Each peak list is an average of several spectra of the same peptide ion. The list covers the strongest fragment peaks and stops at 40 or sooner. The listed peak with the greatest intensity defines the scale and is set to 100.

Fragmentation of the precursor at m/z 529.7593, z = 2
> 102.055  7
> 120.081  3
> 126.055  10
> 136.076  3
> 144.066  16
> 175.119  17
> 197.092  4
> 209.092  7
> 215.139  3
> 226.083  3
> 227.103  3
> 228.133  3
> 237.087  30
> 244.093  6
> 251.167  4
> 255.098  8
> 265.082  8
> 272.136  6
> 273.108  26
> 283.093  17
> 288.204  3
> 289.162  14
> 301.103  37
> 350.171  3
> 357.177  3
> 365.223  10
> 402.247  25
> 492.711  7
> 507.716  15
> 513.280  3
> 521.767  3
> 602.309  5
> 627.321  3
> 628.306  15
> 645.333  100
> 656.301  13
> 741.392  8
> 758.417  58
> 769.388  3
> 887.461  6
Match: [+42.0106]-EEINELNR (99%)
Explained intensity: 72%
Peaks accounted for: imm(E) = 102.055, a1 = 144.066, y1 = 175.119, internal NE-H2O = 226.083, internal IN = 228.133, internal NE = 244.093, y2-NH3 = 272.136, a2 = 273.108, b2-H2O = 283.093, y2 = 289.162, b2 = 301.103, internal EIN = 357.177, y3 = 402.247, y4-H2O = 513.280, y5-H2O = 627.321, y5-NH3 = 628.306, y5 = 645.333, y6-NH3 = 741.392, y6 = 758.417, y7 = 887.461

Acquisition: organism=Homo sapiens. The technique used to fragment the peptides was HCD.